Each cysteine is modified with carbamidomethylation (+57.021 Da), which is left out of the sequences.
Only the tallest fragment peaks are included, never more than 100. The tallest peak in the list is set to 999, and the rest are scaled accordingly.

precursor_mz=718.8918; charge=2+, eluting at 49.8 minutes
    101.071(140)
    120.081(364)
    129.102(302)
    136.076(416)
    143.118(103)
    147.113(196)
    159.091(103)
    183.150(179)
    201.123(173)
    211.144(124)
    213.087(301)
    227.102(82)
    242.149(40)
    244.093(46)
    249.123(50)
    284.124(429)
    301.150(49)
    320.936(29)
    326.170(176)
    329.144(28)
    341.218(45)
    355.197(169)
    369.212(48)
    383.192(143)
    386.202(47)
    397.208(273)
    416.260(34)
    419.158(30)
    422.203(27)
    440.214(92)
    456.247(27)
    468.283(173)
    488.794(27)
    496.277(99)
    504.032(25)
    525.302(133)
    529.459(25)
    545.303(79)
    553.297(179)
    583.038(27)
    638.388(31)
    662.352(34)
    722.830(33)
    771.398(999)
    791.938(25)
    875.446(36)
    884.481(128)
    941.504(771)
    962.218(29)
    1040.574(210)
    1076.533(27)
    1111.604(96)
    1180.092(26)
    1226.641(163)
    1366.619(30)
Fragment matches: y6 (771.398), y8 (941.504), int PDA (284.124), int PD (213.087), b4 (397.208), y9 (1040.574), a2 (183.150), b6 (553.297), b3 (326.170), a5 (468.283), y11 (1226.641), int PDAV (383.192), Imm-Q (101.071), a6 (525.302), y7 (884.481), b2 (211.144), b5 (496.277), y10 (1111.604), int PDAVG (440.214), int PE (227.102), y4 (545.303), a4 (369.212), y6(2+) (386.202), int AVGI (341.218), int QL (242.149), y12(2+) (662.352), y3 (416.260)
Candidates:
  LPDAVGIPEEQLR [99%]
Calculated monoisotopic mass: 1435.7671 Da | Precursor error: +1.4 ppm | Bond coverage: 9 of 12 | Observed mass: 1435.769 Da | Specificity: one end was not made by the enzyme

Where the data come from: Protease: trypsin. Which instrument? Q Exactive HF.